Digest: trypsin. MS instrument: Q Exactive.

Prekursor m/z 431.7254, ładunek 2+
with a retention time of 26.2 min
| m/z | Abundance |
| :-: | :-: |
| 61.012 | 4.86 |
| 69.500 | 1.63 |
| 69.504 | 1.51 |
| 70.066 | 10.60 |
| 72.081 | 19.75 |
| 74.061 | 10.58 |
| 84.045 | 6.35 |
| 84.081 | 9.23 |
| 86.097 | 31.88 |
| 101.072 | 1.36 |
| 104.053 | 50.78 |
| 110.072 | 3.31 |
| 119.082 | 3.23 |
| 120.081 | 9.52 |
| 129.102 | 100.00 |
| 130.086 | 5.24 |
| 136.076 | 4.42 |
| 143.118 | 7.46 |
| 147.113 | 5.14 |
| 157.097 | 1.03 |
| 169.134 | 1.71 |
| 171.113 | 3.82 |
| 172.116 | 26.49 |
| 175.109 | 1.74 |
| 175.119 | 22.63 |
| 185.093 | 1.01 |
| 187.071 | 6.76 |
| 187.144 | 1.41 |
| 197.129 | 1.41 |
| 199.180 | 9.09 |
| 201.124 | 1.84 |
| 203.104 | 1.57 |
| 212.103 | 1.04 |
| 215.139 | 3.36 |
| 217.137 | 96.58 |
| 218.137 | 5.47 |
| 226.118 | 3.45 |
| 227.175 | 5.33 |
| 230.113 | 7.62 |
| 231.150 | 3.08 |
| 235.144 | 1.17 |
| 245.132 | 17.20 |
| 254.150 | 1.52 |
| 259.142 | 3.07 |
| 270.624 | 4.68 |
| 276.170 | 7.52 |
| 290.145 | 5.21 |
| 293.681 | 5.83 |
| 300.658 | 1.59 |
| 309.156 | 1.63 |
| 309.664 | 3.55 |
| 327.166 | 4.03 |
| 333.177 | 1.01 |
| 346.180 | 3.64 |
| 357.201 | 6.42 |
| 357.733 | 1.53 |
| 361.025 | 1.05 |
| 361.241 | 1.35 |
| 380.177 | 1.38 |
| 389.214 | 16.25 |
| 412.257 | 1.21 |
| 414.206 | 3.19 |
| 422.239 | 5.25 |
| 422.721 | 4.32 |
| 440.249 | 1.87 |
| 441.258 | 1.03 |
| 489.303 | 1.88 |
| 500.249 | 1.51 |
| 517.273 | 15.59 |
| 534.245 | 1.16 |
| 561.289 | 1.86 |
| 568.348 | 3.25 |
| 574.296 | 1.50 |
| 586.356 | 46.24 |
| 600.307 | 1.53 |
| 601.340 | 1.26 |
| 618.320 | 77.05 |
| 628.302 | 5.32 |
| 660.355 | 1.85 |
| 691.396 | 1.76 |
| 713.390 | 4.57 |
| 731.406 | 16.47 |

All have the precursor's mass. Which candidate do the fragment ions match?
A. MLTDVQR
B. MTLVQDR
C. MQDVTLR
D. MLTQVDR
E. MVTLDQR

Candidate D: MLTQVDR. Per candidate, the matched b and y ions number 8 for A, 6 for B, 2 for C, 10 for D and 2 for E.

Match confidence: 0.99
Explained peaks: 72.08 immonium V, 74.06 immonium T, 84.05 immonium Q-NH3, 86.10 immonium L/I, 101.07 immonium Q, 104.05 immonium M, 175.12 y1, 187.14 int(LT-CO), 197.13 int(LT-H2O), 212.10 int(TQ-H2O), 215.14 int(LT), 217.14 a2, 230.11 int(TQ), 245.13 b2, 259.14 y4²⁺, 290.15 y2, 300.66 y5-H2O²⁺, 309.66 y5²⁺, 346.18 b3, 357.20 y6-H2O²⁺, 389.21 y3, 422.72 precursor-H2O²⁺, 500.25 y4-NH3, 517.27 y4, 600.31 y5-H2O, 618.32 y5, 713.39 y6-H2O, 731.41 y6